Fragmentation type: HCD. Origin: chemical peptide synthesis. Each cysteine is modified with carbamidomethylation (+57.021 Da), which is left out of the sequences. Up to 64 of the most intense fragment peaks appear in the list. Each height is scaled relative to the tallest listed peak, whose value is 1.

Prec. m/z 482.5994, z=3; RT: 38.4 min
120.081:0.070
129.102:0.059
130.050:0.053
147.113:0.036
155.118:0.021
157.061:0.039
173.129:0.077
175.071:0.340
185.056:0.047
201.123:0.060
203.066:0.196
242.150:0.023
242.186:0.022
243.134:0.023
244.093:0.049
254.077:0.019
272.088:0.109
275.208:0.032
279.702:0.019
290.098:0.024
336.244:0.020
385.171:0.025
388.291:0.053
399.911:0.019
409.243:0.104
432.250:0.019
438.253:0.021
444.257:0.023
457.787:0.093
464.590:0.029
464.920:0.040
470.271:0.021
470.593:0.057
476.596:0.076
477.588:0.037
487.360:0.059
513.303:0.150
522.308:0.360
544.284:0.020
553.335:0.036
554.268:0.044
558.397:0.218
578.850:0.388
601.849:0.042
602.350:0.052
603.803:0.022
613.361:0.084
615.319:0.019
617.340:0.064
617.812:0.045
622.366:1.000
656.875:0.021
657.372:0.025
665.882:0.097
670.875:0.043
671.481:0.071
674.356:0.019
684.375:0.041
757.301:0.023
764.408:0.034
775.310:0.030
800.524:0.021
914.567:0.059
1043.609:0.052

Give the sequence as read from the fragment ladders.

Precursor m/z = 482.5994, charge = 3+, neutral mass = 1444.776 Da.

We read the y series from the C-terminus, starting from water plus a proton (19.018):
y1 147.113: +128.095 = K
y2 275.208: +128.095 = K
y3 388.291: +113.083 = L/I
y4 487.360: +99.069 = V
y5 558.397: +71.037 = A
y6 671.481: +113.084 = L/I
y7 800.524: +129.043 = E
y8 914.567: +114.043 = N
y9 1043.609: +129.042 = E
From the final y ion to the whole peptide (MH+): 402.17 = unidentified residues

Start at 1.007 (a proton) and follow the b series from the N-terminus:
b2 203.066: +202.059 = a gap that may be A + M, or D + S (this step gives no order)
b3 290.098: +87.032 = S
b 775.310: +485.212 = unidentified residues

Between the cleavages of b 290.098 and y 1043.609, by the precursor mass: 113.08 = L/I

What the steps support is {202.059}SLENELAVLKK; they leave the rest open. Leu and Ile weigh the same, so both are written L.

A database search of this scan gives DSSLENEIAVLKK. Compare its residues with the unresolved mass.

202.059 Da is DS, whose residues add up to 202.059.
Whole peptide: calculated 1444.777 Da, measured 1444.776.

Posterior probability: 0.99
Ions assigned:
129.102 y1-18
147.113 y1
173.129 internal SL-28
175.071 a2
185.056 b2-18
201.123 internal SL
203.066 b2
242.186 internal LK
243.134 internal LE
244.093 internal EN
272.088 b3-18
275.208 y2
279.702 y5^2
290.098 b3
336.244 y6^2
385.171 b4-18
388.291 y3
444.257 y12^3
457.787 y8^2
476.596 prec-18^3
487.360 y4
513.303 y9-18^2
522.308 y9^2
558.397 y5
578.850 y10^2
613.361 y11-18^2
622.366 y11^2
656.875 y12-18^2
657.372 y12-17^2
665.882 y12^2
671.481 y6
757.301 b7-18
775.310 b7
800.524 y7
914.567 y8
1043.609 y9